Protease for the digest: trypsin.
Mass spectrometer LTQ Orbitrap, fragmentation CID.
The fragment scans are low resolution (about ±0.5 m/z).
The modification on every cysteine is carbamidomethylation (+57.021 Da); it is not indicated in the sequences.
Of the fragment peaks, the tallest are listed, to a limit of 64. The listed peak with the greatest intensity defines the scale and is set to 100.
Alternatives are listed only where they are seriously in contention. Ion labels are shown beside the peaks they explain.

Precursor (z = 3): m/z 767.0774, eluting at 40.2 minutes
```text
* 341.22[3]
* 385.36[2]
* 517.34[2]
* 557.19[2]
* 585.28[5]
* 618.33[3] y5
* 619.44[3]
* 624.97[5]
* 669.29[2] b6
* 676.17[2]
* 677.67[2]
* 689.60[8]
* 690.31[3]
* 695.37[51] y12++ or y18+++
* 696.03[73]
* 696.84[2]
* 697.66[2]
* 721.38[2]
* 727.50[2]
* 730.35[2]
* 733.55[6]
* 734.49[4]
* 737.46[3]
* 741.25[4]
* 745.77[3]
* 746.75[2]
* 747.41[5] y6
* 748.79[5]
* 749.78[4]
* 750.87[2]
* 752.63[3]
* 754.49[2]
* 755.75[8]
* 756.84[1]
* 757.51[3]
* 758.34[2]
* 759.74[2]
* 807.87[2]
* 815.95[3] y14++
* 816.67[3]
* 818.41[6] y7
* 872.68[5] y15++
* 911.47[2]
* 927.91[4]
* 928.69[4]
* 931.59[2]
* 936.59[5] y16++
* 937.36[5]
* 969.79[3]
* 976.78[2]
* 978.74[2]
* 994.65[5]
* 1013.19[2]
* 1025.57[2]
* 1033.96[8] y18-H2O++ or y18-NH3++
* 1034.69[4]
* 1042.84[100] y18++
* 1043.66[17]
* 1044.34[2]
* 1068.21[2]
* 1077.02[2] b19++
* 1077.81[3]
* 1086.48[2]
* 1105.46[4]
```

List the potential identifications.
TNPDQLLEKVTELAETNKQK, almost certain

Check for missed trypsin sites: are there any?
2 in total, after K9 and K18.

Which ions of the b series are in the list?
b6 and b19.

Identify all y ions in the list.
y5, y6, y7, y14, y15, y16 and y18.

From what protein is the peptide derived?
Alanine--tRNA ligase (alaS, A0ABY6HCI4, Acetobacterium wieringae), residues 725 to 744.